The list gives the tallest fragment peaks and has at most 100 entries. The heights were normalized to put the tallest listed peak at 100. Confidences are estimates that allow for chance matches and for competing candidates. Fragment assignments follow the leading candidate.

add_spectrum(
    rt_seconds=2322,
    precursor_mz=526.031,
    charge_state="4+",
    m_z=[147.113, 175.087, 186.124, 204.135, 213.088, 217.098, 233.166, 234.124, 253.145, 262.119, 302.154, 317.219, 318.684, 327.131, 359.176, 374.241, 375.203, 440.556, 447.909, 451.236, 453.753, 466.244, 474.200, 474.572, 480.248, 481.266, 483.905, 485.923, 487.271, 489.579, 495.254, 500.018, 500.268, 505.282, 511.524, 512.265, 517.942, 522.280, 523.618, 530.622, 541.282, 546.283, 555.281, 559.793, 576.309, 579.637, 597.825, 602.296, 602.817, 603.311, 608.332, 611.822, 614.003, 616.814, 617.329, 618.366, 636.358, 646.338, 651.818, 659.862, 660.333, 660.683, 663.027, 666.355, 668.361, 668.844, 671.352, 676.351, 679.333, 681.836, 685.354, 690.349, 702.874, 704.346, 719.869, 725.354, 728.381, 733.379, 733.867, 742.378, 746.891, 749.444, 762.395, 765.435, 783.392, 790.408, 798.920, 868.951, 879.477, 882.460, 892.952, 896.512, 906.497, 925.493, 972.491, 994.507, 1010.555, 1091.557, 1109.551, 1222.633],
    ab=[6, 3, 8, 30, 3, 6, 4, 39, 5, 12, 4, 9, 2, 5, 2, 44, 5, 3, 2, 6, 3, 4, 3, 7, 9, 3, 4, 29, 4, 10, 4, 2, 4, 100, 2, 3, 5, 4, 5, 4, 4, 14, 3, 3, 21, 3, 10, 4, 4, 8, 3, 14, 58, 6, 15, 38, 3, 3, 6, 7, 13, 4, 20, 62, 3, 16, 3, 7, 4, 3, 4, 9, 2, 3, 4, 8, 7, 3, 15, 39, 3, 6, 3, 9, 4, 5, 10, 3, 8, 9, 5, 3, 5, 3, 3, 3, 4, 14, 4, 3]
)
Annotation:
y1+ +K 147.11
y2+ +G 204.14
y3+ +L 317.22
y4+ +G 374.24
y5+ +M 505.28
y5++ 253.15
y6+ +L 618.37
y7+ +F 765.44
y8+ +N 879.48
y9+ +D 994.51
y10+ +P 1091.56
y10++ 546.28
y12++ +VK 659.86
y14+++ +RD 530.62
y15+++ +H 576.31
y16+++ +I 614.00
y17+++ +F 663.03
b2+ +NF 262.12
b3+ +I 375.20
b4+ +H 512.27
b5+ +R 668.36
b6+ +D 783.39
b7+ +V 882.46
b8+ +K 1010.56
b10+ +PD 1222.63
b10++ 611.82
b11++ +N 668.84
b12++ +F 742.38
b12+++ 495.25
b13++ +L 798.92
b15++ +MG 892.95
y2-H2O+ 186.12
b10-H2O++ 602.82
b10-NH3++ 603.31
b11-NH3++ 660.33
b12-H2O++ 733.38
b12-NH3++ 733.87
b13-NH3++ 790.41
a2+ 234.12
PD internal 213.09
LMG internal 302.15
PDN internal 327.13
MGLG internal 359.18
PDNF internal 474.20
IHRD internal 522.28
Possible peptides:
* NFIHRDVKPDNFLMGLGK - secure, 99%
Modifications: none
Explained intensity: 66%
Cleavages seen: 17 of 17
Neutral mass: 2100.095 Da
Order not shown by the fragments: none

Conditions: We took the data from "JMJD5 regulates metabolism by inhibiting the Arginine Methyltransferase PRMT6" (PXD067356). Species listed for the study: Homo sapiens and Mus musculus. Sample details: genotype: JMJD5 wild type. Protein digestion was performed with trypsin. The mass spectrometer used was Orbitrap Fusion Lumos, with HCD as the fragmentation method.